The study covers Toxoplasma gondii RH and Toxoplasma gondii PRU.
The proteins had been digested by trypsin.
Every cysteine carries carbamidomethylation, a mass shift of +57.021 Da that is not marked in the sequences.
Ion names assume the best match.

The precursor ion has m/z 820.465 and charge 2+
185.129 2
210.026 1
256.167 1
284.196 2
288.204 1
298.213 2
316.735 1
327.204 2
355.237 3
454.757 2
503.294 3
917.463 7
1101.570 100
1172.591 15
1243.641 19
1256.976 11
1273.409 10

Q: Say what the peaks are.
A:
y2	288.204
y4	503.294
y9	1101.570
y10	1172.591
y11	1243.641
b2	185.129
b3	298.213
ALV internal	284.196
ALVA internal	355.237

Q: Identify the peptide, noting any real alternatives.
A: LALVAAPCLVENTLR
Match probability: 0.99
Also possible: none in contention